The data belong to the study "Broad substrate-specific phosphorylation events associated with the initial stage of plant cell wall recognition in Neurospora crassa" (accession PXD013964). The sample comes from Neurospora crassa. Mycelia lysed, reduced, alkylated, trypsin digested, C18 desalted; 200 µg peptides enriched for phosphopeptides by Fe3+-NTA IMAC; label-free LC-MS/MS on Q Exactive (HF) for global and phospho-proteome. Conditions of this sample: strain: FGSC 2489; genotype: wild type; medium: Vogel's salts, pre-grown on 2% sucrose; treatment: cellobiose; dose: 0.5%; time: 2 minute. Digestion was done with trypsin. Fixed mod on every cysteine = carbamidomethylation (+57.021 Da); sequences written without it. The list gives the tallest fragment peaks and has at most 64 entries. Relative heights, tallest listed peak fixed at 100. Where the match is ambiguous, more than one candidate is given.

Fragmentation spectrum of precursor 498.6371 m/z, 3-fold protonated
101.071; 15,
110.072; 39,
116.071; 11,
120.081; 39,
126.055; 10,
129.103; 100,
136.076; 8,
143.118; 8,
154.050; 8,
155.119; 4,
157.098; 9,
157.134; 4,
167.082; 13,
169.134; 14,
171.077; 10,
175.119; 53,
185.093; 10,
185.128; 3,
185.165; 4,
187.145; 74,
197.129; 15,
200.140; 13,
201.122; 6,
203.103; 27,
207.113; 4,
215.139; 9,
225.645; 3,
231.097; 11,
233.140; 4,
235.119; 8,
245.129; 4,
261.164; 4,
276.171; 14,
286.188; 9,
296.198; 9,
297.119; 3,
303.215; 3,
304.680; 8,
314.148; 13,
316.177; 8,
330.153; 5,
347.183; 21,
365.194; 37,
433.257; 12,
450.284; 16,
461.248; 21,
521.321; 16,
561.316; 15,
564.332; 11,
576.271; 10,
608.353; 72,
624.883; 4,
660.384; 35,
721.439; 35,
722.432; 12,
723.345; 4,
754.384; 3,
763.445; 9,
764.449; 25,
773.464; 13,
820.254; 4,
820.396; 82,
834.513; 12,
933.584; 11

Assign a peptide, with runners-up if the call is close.
NIHPVVIISAFKR (0.99)

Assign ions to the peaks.
ion	m/z
imm(H)	110.072
imm(F)	120.081
internal PV-CO	169.134
y1	175.119
internal PV	197.129
a2	200.140
internal IS	201.122
y3++	225.645
internal HP	235.119
y4++	261.164
internal FK	276.171
y2-NH3	286.188
internal PVV	296.198
y2	303.215
y5++	304.680
b3-H2O	347.183
b3	365.194
y3-NH3	433.257
y3	450.284
y4	521.321
b5	561.316
y5	608.353
y11-H2O++	624.883
b6	660.384
y6	721.439
b7	773.464
y8	933.584